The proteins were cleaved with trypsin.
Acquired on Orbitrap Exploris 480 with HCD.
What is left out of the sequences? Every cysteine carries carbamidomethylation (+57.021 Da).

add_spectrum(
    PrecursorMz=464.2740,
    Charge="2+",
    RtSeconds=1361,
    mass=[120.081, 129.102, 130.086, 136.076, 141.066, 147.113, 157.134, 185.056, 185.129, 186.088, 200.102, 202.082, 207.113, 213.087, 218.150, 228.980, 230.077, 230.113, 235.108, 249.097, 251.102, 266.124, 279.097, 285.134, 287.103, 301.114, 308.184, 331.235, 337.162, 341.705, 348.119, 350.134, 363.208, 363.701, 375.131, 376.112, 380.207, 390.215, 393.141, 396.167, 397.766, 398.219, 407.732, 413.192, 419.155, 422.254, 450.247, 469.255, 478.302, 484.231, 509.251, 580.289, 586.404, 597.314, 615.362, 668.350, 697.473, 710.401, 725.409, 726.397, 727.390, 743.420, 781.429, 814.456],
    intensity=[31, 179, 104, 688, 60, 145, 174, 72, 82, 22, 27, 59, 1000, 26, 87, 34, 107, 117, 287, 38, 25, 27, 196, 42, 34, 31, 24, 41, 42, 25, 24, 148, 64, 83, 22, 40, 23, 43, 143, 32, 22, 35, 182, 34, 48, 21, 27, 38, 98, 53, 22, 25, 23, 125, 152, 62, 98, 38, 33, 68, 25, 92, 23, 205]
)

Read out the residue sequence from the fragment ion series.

Since the precursor at m/z 464.2740 has charge 2+, its neutral mass is 926.533 Da.

Start at 19.018 (water plus a proton) and follow the y series from the C-terminus:
y1 147.113: +128.095 = K
y2 218.150: +71.037 = A
y3 331.235: +113.085 = L/I
y4 478.302: +147.067 = F
y5 615.362: +137.060 = H
y6 743.420: +128.058 = Q
y7 814.456: +71.036 = A
MH+ - last y ion: 113.08 = L/I

The b series goes from the N-terminus, and its starting value is a proton (1.007):
b2 185.129: +184.122 = a gap, perhaps A + L/I
b4 450.247: +265.118 = a gap, perhaps H + Q
b5 597.314: +147.067 = F
b6 710.401: +113.087 = L/I
b7 781.429: +71.028 = A
End of the b ladder to MH+ - H2O: 128.10 = K

The assignment is IAQHFLAK, and calculation gives its mass as 926.534 Da. These steps cannot tell L from I.

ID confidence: confident
Identified fragments: 814.456: y7, 407.732: y7++, 129.102: y1-H2O, 157.134: a2, 615.362: y5, 147.113: y1, 597.314: b5, 130.086: y1-NH3, 478.302: y4, 743.420: y6, 218.150: y2, 363.701: y6-NH3++, 185.129: b2, 726.397: y6-NH3, 484.231: int. AQHF, 337.162: int. AQH, 331.235: y3, 710.401: b6, 469.255: int. HFLA, 398.219: int. HFL, 413.192: int. QHF, 120.081: Imm-F, 450.247: b4, 580.289: b5-NH3, 308.184: y5++, 781.429: b7, 422.254: a4